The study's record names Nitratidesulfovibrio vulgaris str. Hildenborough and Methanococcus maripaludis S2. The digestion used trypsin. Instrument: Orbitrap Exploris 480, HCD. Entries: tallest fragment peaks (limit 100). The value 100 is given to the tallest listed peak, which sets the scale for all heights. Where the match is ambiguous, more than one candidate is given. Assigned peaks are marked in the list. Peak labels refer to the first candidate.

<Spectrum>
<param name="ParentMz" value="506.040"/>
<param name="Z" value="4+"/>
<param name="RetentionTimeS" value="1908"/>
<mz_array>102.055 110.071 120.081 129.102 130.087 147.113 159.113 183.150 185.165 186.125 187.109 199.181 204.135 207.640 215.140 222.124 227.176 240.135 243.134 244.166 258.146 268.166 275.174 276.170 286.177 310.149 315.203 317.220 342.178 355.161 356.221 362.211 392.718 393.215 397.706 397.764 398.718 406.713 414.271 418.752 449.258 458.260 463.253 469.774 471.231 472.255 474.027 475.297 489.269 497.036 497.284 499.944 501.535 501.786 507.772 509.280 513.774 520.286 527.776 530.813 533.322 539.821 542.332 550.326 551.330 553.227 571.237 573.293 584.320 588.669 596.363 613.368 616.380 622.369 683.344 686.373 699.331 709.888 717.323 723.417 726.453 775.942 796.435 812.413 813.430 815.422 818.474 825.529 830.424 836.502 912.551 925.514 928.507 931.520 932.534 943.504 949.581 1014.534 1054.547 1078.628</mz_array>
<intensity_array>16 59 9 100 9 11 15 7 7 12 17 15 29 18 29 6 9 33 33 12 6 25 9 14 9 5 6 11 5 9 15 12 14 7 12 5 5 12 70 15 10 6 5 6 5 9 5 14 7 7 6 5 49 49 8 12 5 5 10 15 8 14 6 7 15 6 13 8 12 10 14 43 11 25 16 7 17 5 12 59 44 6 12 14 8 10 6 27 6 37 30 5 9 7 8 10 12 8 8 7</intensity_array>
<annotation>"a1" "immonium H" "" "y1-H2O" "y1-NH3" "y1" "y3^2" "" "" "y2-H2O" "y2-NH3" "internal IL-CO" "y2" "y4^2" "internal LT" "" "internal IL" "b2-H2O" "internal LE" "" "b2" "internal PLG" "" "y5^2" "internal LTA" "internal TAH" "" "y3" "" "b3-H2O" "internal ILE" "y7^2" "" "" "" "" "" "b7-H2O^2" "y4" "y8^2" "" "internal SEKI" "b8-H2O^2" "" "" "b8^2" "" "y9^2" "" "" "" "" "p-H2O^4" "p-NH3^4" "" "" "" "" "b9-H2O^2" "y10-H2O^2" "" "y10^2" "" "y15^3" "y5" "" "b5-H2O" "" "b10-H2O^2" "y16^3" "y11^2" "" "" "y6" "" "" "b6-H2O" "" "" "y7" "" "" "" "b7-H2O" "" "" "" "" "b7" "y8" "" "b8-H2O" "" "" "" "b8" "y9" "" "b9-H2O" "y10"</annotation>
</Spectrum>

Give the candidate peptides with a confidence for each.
{"EKDSEKILEILTAHPLGK": "secure"}

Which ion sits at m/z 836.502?
The ion observed at m/z 836.502 is y8. It represents the last 8 residues (LTAHPLGK), charge 1+.

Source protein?
Hydrogenase expression/formation protein (hypE, Q6M0J6, Methanococcus maripaludis), residues 279 to 296.

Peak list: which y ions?
y1, y2, y3, y4, y5, y6, y7, y8, y9, y10, y11, y15 and y16.

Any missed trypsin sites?
2 altogether: after K2 and K6.